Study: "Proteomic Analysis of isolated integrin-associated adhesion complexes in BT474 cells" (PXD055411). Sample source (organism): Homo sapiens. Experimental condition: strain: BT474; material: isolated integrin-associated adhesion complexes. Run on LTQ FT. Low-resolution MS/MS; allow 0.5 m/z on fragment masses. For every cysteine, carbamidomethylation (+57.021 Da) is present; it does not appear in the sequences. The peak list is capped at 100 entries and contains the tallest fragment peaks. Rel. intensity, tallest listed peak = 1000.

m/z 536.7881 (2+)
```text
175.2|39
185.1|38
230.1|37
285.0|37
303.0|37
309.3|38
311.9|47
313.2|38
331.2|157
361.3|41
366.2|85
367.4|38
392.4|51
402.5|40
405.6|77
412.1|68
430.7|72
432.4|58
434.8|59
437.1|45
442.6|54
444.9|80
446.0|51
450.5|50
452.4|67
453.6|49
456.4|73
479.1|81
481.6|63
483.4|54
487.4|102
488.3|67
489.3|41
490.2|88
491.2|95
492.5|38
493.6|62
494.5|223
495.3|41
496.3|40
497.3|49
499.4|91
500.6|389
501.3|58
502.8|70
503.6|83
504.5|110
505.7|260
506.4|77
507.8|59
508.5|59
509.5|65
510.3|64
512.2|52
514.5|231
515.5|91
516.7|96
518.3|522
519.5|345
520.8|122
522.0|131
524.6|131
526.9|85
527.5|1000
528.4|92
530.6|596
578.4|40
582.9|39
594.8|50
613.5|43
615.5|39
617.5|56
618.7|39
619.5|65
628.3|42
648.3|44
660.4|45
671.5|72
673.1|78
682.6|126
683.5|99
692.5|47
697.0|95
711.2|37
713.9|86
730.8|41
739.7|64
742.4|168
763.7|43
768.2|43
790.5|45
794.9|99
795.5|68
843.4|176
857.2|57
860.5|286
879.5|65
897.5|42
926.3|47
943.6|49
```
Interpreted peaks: 175.2: y1 +R, 331.2: y2 +R, 491.2: y3 +C, 578.4: y4 +S, 860.5: y7 +PQG, 487.4: y8++ +I, 742.4: b7, 843.4: y7-NH3, 185.1: a2, 527.5: parent-H2O++
ID: VIPQGSCRR
Match probability: 99%
Elemental formula: C43H77N17O13S
Monoisotopic mass: 1071.5607 Da
Protein: Cartilage intermediate layer protein 1 (CILP, O75339)
Position in protein: 1027-1035
Observed mass: 1071.562 Da
Stretches of unproven order: P3-G5